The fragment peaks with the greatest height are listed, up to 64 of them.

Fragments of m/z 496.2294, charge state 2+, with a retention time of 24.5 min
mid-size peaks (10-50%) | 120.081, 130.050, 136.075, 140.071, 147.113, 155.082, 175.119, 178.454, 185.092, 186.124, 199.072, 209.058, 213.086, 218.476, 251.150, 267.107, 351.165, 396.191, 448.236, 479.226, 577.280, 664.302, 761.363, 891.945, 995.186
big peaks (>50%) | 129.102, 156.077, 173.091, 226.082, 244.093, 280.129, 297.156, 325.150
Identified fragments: 175.119 y1 +R; 448.236 y4 +AMA; 577.280 y5 +E; 664.302 y6 +S; 761.363 y7 +P; 213.086 b2-H2O
What it could be:
  ETPSEAMAR (strong)
PTMs: none; Molecular formula: C39H66N12O16S; Mass error: +0.2 ppm; Backbone bonds with an ion: 5 of 8; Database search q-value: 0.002

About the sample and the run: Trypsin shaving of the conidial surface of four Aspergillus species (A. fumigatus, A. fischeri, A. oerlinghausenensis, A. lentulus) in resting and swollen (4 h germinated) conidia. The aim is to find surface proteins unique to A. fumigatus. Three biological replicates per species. Experimental condition: material: conidial surface peptides (trypsin shaving); medium: potato dextrose agar. Proteolysis: trypsin. Note that the instrument was Q Exactive HF.